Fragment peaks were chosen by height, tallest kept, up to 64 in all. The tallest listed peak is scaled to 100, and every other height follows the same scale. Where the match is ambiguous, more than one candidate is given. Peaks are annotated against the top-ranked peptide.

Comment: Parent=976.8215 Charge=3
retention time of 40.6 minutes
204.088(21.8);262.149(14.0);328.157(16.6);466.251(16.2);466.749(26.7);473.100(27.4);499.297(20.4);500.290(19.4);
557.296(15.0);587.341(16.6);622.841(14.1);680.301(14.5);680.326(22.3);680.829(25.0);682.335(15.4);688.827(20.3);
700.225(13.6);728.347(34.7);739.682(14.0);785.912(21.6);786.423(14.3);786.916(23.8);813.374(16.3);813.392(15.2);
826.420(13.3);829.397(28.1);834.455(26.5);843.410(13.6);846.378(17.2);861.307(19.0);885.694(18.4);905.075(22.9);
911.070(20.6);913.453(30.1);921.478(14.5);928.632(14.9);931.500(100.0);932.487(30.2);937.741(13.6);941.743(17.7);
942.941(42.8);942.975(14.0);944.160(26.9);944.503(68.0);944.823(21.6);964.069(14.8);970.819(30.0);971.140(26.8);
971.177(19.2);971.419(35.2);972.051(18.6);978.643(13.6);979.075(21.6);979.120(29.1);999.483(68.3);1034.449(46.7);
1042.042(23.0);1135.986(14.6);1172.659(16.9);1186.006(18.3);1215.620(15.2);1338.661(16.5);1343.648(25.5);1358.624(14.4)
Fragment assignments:
ion	m/z
y5	499.30
y8 +PTH	834.46
y9 +P	931.50
y9(2+)	466.25
y11 +QL	1172.66
y15(2+)	785.91
y20(2+)	1042.04
b7	846.38
b12	1358.62
b13(2+) +P	728.35
b15(2+) +TE	843.41
b17(2+) +AQ	942.94
b18(2+) +L	999.48
b9-H3PO4	932.49
b9-H3PO4(2+)	466.75
parent-H3PO4(3+)	944.16
parent-H2O(3+)	970.82
parent-NH3(3+)	971.14
parent-H3PO4(3+) M+1	944.50
Leading candidate: RPSQLPS[Phospho]PSSQLPTEAQLPPTHPGTPK
Posterior probability: 25%
Precursor neutral mass: 2927.443 Da

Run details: The sample originates from Homo sapiens. Digestion: trypsin. Instrument for these spectra: autoflex.